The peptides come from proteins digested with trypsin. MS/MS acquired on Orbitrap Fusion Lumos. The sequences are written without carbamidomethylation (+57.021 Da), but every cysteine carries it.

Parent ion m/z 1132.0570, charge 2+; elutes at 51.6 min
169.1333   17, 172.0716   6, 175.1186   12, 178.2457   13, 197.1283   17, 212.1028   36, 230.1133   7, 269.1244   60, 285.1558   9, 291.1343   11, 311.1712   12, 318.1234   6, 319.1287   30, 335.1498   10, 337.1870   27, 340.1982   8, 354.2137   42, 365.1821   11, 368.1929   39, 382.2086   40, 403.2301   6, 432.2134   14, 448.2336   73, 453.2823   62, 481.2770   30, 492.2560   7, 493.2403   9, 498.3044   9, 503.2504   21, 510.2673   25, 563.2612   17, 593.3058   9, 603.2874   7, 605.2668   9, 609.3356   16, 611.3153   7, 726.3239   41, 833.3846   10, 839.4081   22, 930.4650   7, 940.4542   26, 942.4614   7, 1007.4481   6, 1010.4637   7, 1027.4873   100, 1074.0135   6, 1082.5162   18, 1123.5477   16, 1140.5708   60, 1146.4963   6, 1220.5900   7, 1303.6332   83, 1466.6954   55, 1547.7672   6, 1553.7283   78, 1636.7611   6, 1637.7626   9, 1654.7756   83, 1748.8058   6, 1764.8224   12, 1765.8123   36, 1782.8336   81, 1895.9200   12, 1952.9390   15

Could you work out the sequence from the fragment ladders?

Precursor m/z = 1132.0570, charge = 2+, neutral mass = 2262.099 Da.

For the y series, read from the C-terminus and start from water plus a proton (19.018):
y1 175.1186: +156.1008 = R
y2 335.1498: +160.0312 = C(+57.02)
y3 448.2336: +113.0838 = L/I
y4 563.2612: +115.0276 = D
y5 726.3239: +163.0627 = Y
y6 839.4081: +113.0842 = L/I
y7 940.4542: +101.0461 = T
y8 1027.4873: +87.0331 = S
y9 1140.5708: +113.0835 = L/I
y10 1303.6332: +163.0624 = Y
y11 1466.6954: +163.0622 = Y
y12 1553.7283: +87.0329 = S
y13 1654.7756: +101.0473 = T
y14 1782.8336: +128.0580 = Q
y15 1895.9200: +113.0864 = L/I
y16 1952.9390: +57.0190 = G
Between the last y ion and the whole peptide (MH+): 310.17 = residues not identified by this step

b ions: N-terminus first, starting mass one proton (1.007):
b2 197.1283: +196.1210 = a gap that may be P + V (this step gives no order)
b3 311.1712: +114.0429 = N
b4 368.1929: +57.0217 = G
b5 481.2770: +113.0841 = L/I
b6 609.3356: +128.0586 = Q
b(n) 1123.5477: +514.2121 = residues not identified by this step

These steps get as far as [196.1210 Da]NGLQTSYYLSTLYDLCR, leaving the gaps open. L = Leu or Ile.

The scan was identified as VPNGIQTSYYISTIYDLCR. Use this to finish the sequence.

196.1210: VP, 196.121 by calculation
Total: 2262.099 Da calculated, 2262.099 Da from the precursor.

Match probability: 99%
Peak labels:
y1 175.1186
y2 335.1498
y3 448.2336
y4 563.2612
y5 726.3239
y6 839.4081
y7 940.4542
y8 1027.4873
y9 1140.5708
y10 1303.6332
y11 1466.6954
y12 1553.7283
y13 1654.7756
y14 1782.8336
y15 1895.9200
y16 1952.9390
y18 2+ 1082.5162
b2 197.1283
b3 311.1712
b4 368.1929
b5 481.2770
b6 609.3356
b10 1123.5477
y2-NH3 318.1234
y8-NH3 1010.4637
y13-H2O 1636.7611
y13-NH3 1637.7626
y14-H2O 1764.8224
y14-NH3 1765.8123
y18-NH3 2+ 1074.0135
b9-H2O 942.4614
a2 169.1333
a4 340.1982
a5 453.2823
internal-NG 172.0716
internal-PN 212.1028
internal-QT 230.1133
internal-PNG 269.1244
internal-NGI 285.1558
internal-PNGI 382.2086
internal-PNGIQ 510.2673
internal-PNGIQT 611.3153